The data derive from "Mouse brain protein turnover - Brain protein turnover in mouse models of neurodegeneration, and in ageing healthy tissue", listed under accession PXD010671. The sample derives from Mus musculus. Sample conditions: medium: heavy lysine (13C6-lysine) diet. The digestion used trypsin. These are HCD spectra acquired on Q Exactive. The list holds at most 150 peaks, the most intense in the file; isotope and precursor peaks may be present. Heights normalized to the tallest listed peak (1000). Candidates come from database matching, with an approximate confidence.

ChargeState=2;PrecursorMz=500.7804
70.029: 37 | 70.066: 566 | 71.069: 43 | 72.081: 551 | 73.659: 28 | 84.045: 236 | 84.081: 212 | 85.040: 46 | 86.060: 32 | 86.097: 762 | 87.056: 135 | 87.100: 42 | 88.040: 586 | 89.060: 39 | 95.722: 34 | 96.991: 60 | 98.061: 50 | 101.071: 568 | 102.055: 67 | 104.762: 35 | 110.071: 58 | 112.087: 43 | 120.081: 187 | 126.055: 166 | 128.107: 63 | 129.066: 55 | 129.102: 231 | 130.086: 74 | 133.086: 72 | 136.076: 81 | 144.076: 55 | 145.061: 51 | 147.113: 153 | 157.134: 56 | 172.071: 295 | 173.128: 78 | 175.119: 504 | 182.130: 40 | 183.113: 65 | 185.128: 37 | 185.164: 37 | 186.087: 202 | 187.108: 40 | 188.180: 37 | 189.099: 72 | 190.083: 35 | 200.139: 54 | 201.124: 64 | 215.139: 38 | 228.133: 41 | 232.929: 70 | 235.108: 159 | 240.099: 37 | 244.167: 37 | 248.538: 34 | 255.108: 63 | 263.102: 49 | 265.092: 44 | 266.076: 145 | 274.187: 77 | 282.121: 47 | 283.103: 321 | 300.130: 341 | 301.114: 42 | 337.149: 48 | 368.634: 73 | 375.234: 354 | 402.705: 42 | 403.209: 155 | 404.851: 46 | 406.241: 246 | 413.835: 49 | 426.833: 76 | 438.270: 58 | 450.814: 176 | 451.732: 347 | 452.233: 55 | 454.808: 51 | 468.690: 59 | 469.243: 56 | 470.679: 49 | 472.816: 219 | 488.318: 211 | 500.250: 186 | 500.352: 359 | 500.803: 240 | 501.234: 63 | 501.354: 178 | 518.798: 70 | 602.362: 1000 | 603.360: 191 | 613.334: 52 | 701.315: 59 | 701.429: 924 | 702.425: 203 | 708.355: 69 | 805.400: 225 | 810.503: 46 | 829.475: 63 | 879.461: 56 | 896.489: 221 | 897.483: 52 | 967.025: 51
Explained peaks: y1 (175.119); y2 (274.187); y3 (375.234); y4 (488.318); y5 (602.362); y6 (701.429); b2 (172.071); b3 (300.130); y7-H2O++ (406.241); b3-H2O (282.121); b3-NH3 (283.103); a1 (87.056); a2 (144.076); internal-TV-CO (173.128); internal-TV-H2O (183.113); internal-GQ (186.087); internal-QV-CO (200.139); internal-TV (201.124); internal-LT (215.139); internal-QV (228.133); immonium V (72.081); immonium Q-NH3 (84.045); immonium L/I (86.097); immonium Q (101.071); immonium R-NH3 (112.087); immonium L/I isotope (87.100); y5 isotope (603.360)
Assignment: NGQVNLTVR
Posterior probability: 0.99
Mods: none
Chemical formula: C41H73N15O14
Error: +0.1 ppm
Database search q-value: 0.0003
Neutral mass: 999.546 Da